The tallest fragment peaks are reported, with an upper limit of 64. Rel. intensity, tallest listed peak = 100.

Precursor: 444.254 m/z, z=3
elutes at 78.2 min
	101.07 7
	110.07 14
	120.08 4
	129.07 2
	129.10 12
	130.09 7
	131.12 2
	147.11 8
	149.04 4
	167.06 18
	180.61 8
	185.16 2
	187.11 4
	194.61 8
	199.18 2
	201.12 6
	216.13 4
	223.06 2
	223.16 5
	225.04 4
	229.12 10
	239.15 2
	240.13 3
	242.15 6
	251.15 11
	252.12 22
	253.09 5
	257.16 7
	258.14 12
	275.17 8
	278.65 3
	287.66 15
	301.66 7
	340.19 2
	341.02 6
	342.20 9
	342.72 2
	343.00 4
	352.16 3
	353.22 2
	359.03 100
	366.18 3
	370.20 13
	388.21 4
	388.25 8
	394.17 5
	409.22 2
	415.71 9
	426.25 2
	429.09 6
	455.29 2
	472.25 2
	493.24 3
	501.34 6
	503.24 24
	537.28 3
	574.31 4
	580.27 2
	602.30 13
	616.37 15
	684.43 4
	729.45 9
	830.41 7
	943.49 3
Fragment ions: 147.11 [y1 +K], 275.17 [y2 +Q], 388.25 [y3 +L], 501.34 [y4 +L], 616.37 [y5 +D], 729.45 [y6 +L], 251.15 [b2 +HL], 388.21 [b3 +H], 194.61 [b3^2], 503.24 [b4 +D], 252.12 [b4^2], 602.30 [b5 +V], 301.66 [b5^2], 830.41 [b7 +LD], 415.71 [b7^2], 943.49 [b8 +L], 472.25 [b8^2], 129.10 [y1-H2O], 130.09 [y1-NH3], 257.16 [y2-H2O], 258.14 [y2-NH3], 370.20 [b3-H2O], 223.16 [a2], 574.31 [a5], 201.12 [internal-LD-CO], 229.12 [internal-LD], 242.15 [internal-LQ], 253.09 [internal-HD], 342.20 [internal-LDL], 352.16 [internal-HDV], 366.18 [internal-LHD], 455.29 [internal-LDLL], 101.07 [imm Q], 110.07 [imm H]
Proposed peptides:
1. HLHDVLDLLQK (99%)
Modifications: none; Share of listed intensity explained: 56%; Bonds covered: 9 of 10; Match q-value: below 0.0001; From protein: Spectrin beta chain (sptbn2, A0A8C4DBY1); Residues: 597-607; Species: Dicentrarchus labrax; Measured neutral mass: 1329.740 Da

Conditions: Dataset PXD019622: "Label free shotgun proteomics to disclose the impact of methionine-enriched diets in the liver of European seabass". The sample material stems from Dicentrarchus labrax. The sample: material: liver; time: 85 days of feeding. Enzymatic digestion was performed using trypsin. These spectra were measured on Q Exactive.